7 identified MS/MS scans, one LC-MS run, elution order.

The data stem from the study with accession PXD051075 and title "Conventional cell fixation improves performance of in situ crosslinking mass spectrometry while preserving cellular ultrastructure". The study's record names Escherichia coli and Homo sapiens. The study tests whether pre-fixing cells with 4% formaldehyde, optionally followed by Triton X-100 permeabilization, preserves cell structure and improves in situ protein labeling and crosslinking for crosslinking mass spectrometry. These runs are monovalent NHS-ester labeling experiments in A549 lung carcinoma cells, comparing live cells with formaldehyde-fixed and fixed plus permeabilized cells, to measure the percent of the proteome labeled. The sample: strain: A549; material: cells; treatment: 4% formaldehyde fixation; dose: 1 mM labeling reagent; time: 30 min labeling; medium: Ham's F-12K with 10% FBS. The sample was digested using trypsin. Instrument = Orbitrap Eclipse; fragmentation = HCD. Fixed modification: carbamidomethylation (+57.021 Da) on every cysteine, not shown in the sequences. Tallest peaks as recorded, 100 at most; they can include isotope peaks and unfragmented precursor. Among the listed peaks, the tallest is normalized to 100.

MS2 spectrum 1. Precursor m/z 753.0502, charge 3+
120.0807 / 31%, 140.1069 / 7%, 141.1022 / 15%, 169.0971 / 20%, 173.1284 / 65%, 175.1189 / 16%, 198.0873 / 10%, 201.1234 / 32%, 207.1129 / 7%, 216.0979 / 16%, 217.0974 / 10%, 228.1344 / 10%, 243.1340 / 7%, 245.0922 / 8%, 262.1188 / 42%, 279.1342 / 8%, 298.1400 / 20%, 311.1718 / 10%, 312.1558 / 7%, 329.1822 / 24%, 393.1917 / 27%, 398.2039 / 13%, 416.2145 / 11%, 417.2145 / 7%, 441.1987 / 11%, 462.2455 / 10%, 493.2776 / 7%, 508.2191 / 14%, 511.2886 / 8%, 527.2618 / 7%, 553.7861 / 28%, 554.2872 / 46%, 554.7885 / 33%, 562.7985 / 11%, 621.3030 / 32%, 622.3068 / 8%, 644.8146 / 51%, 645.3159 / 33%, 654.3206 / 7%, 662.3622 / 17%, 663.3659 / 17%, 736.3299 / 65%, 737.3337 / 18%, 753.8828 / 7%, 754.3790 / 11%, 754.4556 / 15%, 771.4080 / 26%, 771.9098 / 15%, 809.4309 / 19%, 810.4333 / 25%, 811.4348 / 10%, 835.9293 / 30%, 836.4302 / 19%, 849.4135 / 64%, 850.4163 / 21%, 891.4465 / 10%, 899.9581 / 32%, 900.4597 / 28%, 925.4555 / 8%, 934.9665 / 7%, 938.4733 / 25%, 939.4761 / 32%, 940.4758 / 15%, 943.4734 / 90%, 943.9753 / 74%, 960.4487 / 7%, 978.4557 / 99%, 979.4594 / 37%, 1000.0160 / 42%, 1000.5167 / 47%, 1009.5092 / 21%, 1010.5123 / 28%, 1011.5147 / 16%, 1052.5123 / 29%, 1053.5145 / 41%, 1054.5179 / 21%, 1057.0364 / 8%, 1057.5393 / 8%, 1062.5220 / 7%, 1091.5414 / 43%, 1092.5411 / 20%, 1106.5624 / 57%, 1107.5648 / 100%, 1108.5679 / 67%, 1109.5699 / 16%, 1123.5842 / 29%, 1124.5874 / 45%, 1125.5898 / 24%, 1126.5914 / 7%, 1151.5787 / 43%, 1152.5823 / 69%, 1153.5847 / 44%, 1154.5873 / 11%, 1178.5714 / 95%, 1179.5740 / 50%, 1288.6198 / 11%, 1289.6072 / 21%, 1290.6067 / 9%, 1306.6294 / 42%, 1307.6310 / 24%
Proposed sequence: AGGPGLERGEAGVPAEFSIWTR [99%]
Explained intensity: 18% | Protein match: Filamin-B (FLNB, O75369) | Organism: Homo sapiens | Observed mass: 2256.129 Da
Interpreted peaks: 175.1189 = y1, 462.2455 = y3, 662.3622 = y5, 809.4309 = y6, 938.4733 = y7, 1009.5092 = y8, 1106.5624 = y9, 553.7861 = y9^2, 1052.5123 = b12, 1151.5787 = b13, 978.4557 = b11-17, 1123.5842 = a13, 228.1344 = internal AGV, 298.1400 = internal PAE, 120.0807 = F immonium, 979.4594 = b11-17 iso1
Another precursor seems to contribute: TVQSLEIDLDSMR (2+, m/z 753.88): 201.1234 = b2, 329.1822 = b3, 393.1917 = y3, 416.2145 = b4, 508.2191 = y4, 621.3030 = y5, 736.3299 = y6, 849.4135 = y7, 1091.5414 = y9, 1178.5714 = y10, 1306.6294 = y11

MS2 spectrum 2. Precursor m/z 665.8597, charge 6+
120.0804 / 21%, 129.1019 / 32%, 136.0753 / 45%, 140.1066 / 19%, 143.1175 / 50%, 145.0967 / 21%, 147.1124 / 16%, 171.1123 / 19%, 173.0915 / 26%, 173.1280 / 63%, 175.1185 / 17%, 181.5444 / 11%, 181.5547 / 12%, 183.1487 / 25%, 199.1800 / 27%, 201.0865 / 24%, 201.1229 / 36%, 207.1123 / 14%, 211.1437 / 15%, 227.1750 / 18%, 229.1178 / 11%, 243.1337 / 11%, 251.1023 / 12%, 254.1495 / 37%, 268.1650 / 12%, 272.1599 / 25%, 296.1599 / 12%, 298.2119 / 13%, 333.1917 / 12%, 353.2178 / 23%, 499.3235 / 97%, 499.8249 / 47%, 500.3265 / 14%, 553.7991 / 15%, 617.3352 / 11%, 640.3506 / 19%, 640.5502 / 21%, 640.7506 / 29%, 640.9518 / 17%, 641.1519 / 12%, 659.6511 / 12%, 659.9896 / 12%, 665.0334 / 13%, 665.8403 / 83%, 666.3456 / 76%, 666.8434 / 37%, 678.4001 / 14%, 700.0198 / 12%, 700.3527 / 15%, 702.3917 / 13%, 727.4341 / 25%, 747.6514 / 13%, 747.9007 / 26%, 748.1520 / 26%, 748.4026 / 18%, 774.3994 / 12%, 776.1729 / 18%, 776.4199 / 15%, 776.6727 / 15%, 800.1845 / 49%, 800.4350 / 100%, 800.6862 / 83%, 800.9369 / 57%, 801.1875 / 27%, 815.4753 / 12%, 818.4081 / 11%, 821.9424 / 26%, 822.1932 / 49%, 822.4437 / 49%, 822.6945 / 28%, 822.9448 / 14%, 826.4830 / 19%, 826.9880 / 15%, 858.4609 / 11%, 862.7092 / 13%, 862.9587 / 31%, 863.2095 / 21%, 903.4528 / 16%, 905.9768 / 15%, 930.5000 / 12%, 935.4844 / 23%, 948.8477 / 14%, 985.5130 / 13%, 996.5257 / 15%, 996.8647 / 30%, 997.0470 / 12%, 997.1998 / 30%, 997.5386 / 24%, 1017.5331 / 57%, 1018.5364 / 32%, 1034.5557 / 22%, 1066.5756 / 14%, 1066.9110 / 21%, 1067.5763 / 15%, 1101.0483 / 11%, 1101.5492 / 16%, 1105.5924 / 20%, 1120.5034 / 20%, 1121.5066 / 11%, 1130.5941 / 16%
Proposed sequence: GITVTAYSPLGSPDRPWAKPEDPSLLEDPKIKEIAAK [90%]
Explained intensity: 27% | Observed mass: 3989.115 Da
Interpreted peaks: 147.1124 = y1, 145.0967 = y3^2, 499.3235 = y9^2, 826.4830 = y15^2, 997.0470 = y18^2, 996.5257 = y27^3, 1066.5756 = y29^3, 171.1123 = b2, 272.1599 = b3, 935.4844 = b18^2, 129.1019 = y1-18, 201.1229 = y2-17, 254.1495 = b3-18, 353.2178 = b4-18, 143.1175 = a2, 268.1650 = internal PLG, 136.0753 = Y immonium, 499.8249 = y9^2 iso1, 500.3265 = y9^2 iso2, 826.9880 = y15^2 iso1, 996.8647 = y27^3 iso1, 997.1998 = y27^3 iso2, 997.5386 = y27^3 iso3, 1066.9110 = y29^3 iso1

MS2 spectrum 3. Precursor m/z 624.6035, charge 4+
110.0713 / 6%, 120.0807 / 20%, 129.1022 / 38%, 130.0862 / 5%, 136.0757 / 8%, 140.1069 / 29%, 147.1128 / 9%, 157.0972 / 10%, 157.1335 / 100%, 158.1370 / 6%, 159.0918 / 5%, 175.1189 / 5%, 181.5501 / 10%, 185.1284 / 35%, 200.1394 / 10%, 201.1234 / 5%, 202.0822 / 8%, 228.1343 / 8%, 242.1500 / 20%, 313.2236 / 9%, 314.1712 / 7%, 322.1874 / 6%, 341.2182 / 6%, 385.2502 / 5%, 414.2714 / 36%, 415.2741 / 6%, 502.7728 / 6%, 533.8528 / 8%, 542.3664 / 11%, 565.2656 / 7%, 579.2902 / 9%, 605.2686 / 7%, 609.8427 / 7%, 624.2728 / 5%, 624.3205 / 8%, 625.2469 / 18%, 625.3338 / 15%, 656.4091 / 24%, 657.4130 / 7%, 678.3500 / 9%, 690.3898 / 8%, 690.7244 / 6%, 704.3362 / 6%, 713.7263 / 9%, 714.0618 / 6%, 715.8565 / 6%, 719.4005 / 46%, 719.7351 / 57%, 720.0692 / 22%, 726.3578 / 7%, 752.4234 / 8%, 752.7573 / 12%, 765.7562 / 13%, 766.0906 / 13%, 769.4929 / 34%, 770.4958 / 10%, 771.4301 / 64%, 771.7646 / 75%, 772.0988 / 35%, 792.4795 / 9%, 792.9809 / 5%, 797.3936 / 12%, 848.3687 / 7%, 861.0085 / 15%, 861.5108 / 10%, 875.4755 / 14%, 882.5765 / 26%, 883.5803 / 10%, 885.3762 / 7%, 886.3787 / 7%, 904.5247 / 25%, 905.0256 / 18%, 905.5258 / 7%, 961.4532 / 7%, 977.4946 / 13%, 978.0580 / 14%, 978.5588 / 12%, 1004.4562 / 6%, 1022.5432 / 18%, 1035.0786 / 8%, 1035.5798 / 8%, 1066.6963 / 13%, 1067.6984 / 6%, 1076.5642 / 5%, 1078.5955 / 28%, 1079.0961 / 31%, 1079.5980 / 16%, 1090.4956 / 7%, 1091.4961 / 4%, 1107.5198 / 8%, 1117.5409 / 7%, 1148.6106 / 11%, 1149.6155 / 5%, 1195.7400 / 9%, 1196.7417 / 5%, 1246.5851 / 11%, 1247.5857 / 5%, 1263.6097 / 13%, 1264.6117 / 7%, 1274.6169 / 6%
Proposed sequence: ALGVSNFNHFQIERLLNKPGLK [90%]
Explained intensity: 29% | Protein match: Aldo-keto reductase family 1 member B15 (AKR1B15, C9JRZ8) | Organism: Homo sapiens | Observed mass: 2494.385 Da
Interpreted peaks: 147.1128 = y1, 414.2714 = y4, 542.3664 = y5, 656.4091 = y6, 769.4929 = y7, 385.2502 = y7^2, 882.5765 = y8, 185.1284 = b2, 242.1500 = b3, 341.2182 = b4, 129.1022 = y1-18, 130.0862 = y1-17, 157.1335 = a2, 313.2236 = a4, 110.0713 = H immonium, 120.0807 = F immonium, 158.1370 = a2 iso1, 415.2741 = y4 iso1, 657.4130 = y6 iso1, 770.4958 = y7 iso1, 883.5803 = y8 iso1

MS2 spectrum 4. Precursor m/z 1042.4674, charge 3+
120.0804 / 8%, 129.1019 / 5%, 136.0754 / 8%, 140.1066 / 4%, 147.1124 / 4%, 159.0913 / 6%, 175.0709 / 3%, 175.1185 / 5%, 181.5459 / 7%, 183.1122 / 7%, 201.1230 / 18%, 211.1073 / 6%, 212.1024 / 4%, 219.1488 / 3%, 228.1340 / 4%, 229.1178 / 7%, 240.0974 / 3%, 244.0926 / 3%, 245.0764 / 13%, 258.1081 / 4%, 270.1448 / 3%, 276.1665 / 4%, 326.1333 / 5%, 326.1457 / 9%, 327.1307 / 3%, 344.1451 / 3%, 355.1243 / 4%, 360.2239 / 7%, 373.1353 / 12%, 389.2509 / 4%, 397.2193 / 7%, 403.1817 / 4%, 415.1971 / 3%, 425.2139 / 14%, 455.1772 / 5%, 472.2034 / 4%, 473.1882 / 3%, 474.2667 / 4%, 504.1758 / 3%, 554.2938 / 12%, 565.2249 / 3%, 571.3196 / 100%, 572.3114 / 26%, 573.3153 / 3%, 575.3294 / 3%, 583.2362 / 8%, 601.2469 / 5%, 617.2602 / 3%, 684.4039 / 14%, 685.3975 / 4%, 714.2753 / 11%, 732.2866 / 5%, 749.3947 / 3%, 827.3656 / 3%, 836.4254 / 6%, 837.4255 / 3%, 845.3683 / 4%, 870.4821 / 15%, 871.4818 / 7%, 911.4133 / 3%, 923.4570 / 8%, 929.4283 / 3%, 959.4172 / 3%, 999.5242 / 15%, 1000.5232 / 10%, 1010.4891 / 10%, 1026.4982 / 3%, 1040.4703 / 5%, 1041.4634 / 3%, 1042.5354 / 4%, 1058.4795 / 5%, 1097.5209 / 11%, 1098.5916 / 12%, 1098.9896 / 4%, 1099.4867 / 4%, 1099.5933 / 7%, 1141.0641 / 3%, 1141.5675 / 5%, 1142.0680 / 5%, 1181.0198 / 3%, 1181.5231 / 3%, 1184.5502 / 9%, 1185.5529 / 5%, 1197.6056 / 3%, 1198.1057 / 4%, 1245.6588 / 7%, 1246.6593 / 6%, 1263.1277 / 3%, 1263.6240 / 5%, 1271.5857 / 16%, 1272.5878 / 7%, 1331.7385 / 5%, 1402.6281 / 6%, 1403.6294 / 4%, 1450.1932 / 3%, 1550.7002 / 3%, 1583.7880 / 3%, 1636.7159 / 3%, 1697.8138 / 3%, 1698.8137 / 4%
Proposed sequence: SSLDLSYYPTSSSTSFMSSSSSSSSWLTR [98%]
Explained intensity: 22% | Protein match: Emerin (EMD, P50402) | Organism: Homo sapiens | Observed mass: 3124.380 Da
Interpreted peaks: 175.1185 = y1, 276.1665 = y2, 389.2509 = y3, 575.3294 = y4, 749.3947 = y6, 836.4254 = y7, 923.4570 = y8, 1010.4891 = y9, 1097.5209 = y10, 1184.5502 = y11, 1271.5857 = y12, 1402.6281 = y13, 1636.7159 = y15, 1098.9896 = y21^2, 175.0709 = b2, 403.1817 = b4, 929.4283 = b8, 270.1448 = b3-18, 911.4133 = b8-18, 120.0804 = F immonium, 136.0754 = Y immonium, 159.0913 = W immonium, 837.4255 = y7 iso1, 1099.4867 = y21^2 iso1, 1185.5529 = y11 iso1, 1272.5878 = y12 iso1, 1403.6294 = y13 iso1

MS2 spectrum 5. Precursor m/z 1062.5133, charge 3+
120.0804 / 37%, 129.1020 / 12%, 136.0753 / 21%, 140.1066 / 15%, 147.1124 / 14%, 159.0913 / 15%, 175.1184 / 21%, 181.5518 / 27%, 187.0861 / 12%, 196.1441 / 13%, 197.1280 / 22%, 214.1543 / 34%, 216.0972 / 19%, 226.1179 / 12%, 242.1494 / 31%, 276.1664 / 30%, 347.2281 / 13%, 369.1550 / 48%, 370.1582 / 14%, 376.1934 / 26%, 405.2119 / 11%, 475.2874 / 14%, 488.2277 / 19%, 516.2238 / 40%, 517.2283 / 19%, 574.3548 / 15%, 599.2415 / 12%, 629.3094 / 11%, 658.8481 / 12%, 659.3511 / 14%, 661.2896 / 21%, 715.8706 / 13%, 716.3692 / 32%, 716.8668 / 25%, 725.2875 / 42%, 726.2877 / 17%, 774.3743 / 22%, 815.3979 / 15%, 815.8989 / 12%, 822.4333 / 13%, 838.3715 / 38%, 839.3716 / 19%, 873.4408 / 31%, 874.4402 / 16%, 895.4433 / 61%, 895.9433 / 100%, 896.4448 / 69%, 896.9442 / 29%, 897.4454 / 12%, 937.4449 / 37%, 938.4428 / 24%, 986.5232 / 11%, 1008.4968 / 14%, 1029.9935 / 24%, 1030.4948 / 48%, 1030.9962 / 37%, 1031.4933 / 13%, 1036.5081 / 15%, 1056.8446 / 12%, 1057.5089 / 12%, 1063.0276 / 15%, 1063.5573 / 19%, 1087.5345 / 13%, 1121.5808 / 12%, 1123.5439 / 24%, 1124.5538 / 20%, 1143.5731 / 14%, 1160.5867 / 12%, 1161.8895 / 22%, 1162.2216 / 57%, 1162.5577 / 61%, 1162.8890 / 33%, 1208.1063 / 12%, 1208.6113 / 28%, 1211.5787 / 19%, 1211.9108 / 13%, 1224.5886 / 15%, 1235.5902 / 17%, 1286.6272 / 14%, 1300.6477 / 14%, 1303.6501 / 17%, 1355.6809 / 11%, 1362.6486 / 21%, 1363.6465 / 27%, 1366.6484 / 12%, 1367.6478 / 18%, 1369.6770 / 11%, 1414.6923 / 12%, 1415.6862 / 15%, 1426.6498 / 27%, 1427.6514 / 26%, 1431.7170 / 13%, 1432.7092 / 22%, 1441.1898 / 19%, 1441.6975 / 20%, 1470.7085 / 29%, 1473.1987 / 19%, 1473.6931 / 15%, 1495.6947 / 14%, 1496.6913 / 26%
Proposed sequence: QLYEEEIRELQSQISDTSVVLSM[Oxidation]DNSR [99%]
Explained intensity: 33% | Protein match: Keratin, type II cytoskeletal 8 (KRT8, P05787) | Organism: Homo sapiens | Observed mass: 3184.518 Da
Interpreted peaks: 175.1184 = y1, 376.1934 = y3, 725.2875 = y6, 838.3715 = y7, 937.4449 = y8, 1036.5081 = y9, 1123.5439 = y10, 1224.5886 = y11, 1426.6498 = y13, 242.1494 = b2, 405.2119 = b3, 1303.6501 = b10, 1431.7170 = b11, 661.2896 = y6-64, 774.3743 = y7-64, 873.4408 = y8-64, 1160.5867 = y11-64, 1362.6486 = y13-64, 1286.6272 = b10-17, 1414.6923 = b11-17, 815.3979 = b13-17^2, 214.1543 = a2, 1056.8446 = p-17^3, 136.0753 = Y immonium, 726.2877 = y6 iso1, 815.8989 = b13-17^2 iso1, 839.3716 = y7 iso1, 874.4402 = y8-64 iso1, 938.4428 = y8 iso1, 1124.5538 = y10 iso1, 1363.6465 = y13-64 iso1, 1415.6862 = b11-17 iso1, 1427.6514 = y13 iso1, 1432.7092 = b11 iso1

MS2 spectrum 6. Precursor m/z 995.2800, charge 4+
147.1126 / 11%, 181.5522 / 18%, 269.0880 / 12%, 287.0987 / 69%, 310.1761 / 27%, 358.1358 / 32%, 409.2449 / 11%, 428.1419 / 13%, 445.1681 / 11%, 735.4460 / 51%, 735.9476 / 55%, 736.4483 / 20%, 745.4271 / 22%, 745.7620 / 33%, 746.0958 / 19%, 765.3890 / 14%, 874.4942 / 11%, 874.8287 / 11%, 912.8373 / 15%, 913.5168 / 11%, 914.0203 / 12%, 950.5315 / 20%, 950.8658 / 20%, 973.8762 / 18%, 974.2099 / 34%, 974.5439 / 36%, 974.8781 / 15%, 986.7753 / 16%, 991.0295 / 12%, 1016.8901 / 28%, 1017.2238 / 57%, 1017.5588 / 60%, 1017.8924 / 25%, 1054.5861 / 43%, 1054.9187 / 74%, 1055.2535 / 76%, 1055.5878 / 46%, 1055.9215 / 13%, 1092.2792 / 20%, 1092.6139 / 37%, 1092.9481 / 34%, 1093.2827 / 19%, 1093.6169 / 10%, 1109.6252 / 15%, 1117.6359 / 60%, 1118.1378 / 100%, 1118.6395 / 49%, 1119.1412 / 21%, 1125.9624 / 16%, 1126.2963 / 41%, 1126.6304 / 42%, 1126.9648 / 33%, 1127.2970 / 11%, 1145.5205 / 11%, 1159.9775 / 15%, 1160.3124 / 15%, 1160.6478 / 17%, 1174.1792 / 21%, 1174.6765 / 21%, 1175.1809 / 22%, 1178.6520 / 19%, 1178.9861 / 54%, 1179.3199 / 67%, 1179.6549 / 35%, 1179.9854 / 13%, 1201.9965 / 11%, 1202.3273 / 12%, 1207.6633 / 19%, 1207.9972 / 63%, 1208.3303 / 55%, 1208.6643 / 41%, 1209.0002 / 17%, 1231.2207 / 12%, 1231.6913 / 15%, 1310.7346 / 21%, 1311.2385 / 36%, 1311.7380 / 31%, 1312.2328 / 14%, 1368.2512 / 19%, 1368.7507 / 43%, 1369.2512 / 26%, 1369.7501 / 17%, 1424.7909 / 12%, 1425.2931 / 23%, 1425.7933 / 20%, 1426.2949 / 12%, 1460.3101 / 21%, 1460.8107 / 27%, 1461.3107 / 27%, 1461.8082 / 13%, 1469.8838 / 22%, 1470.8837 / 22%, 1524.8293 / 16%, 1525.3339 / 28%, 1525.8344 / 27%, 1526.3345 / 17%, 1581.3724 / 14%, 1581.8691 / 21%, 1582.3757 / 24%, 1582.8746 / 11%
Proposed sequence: DGNASGTTLLEALDCILPPTRPTDKPLRLPLQDVYK [98%]
Explained intensity: 88% | Observed mass: 3977.091 Da
Interpreted peaks: 147.1126 = y1, 310.1761 = y2, 409.2449 = y3, 1469.8838 = y12, 735.4460 = y12^2, 1117.6359 = y19^2, 745.4271 = y19^3, 1174.1792 = y20^2, 1310.7346 = y22^2, 1368.2512 = y23^2, 1424.7909 = y24^2, 1460.3101 = y25^2, 973.8762 = y25^3, 1524.8293 = y26^2, 1016.8901 = y26^3, 1581.3724 = y27^2, 1054.5861 = y27^3, 1092.2792 = y28^3, 1125.9624 = y29^3, 1178.6520 = y31^3, 1207.6633 = y32^3, 287.0987 = b3, 358.1358 = b4, 445.1681 = b5, 269.0880 = b3-18, 428.1419 = b5-17, 991.0295 = p-17^4, 735.9476 = y12^2 iso1, 736.4483 = y12^2 iso2, 745.7620 = y19^3 iso1, 746.0958 = y19^3 iso2, 974.2099 = y25^3 iso1, 974.5439 = y25^3 iso2, 974.8781 = y25^3 iso3, 1017.2238 = y26^3 iso1, 1017.5588 = y26^3 iso2, 1017.8924 = y26^3 iso3, 1054.9187 = y27^3 iso1, 1055.2535 = y27^3 iso2, 1055.5878 = y27^3 iso3, 1092.6139 = y28^3 iso1, 1092.9481 = y28^3 iso2, 1093.2827 = y28^3 iso3, 1118.1378 = y19^2 iso1, 1118.6395 = y19^2 iso2, 1119.1412 = y19^2 iso3, 1126.2963 = y29^3 iso1, 1126.6304 = y29^3 iso2, 1126.9648 = y29^3 iso3, 1174.6765 = y20^2 iso1, 1175.1809 = y20^2 iso2, 1178.9861 = y31^3 iso1, 1179.3199 = y31^3 iso2, 1179.6549 = y31^3 iso3, 1207.9972 = y32^3 iso1, 1208.3303 = y32^3 iso2, 1208.6643 = y32^3 iso3, 1311.2385 = y22^2 iso1, 1311.7380 = y22^2 iso2, 1312.2328 = y22^2 iso3, 1368.7507 = y23^2 iso1, 1369.2512 = y23^2 iso2, 1369.7501 = y23^2 iso3, 1425.2931 = y24^2 iso1, 1425.7933 = y24^2 iso2, 1426.2949 = y24^2 iso3, 1460.8107 = y25^2 iso1, 1461.3107 = y25^2 iso2, 1461.8082 = y25^2 iso3, 1470.8837 = y12 iso1, 1525.3339 = y26^2 iso1, 1525.8344 = y26^2 iso2, 1526.3345 = y26^2 iso3, 1581.8691 = y27^2 iso1, 1582.3757 = y27^2 iso2, 1582.8746 = y27^2 iso3

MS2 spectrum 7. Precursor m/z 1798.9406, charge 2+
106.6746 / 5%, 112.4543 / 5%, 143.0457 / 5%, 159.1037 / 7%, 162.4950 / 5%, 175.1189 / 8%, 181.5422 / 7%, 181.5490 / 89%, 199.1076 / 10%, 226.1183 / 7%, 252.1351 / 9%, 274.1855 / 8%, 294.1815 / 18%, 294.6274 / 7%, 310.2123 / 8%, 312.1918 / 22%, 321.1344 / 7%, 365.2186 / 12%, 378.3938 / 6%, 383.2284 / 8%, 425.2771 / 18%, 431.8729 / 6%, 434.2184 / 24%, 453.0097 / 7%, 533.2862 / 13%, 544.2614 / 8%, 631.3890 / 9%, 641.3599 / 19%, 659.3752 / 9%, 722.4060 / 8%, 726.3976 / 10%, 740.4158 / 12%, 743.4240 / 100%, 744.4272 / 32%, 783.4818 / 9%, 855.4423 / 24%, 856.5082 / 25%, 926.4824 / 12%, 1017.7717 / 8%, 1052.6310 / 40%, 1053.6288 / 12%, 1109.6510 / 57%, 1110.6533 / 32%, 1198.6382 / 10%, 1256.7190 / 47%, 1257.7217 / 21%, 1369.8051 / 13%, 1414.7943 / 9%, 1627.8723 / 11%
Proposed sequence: YIAPTILTDVDPQSPVMQEEIFGPVLPIVCVR [90%]
Explained intensity: 65% | Protein match: Aldehyde dehydrogenase, dimeric NADP-preferring (ALDH3A1, P30838) | Organism: Homo sapiens | Observed mass: 3595.867 Da
Interpreted peaks: 175.1189 = y1, 274.1855 = y2, 434.2184 = y3, 533.2862 = y4, 743.4240 = y6, 856.5082 = y7, 1052.6310 = y9, 1109.6510 = y10, 1256.7190 = y11, 1369.8051 = y12, 659.3752 = b6, 726.3976 = y6-17, 641.3599 = b6-18, 199.1076 = internal PT, 226.1183 = internal PQ, 294.1815 = internal PTI-18, 310.2123 = internal PVL, 312.1918 = internal PTI, 383.2284 = internal IAPT, 425.2771 = internal PTIL, 744.4272 = y6 iso1, 1053.6288 = y9 iso1, 1110.6533 = y10 iso1, 1257.7217 = y11 iso1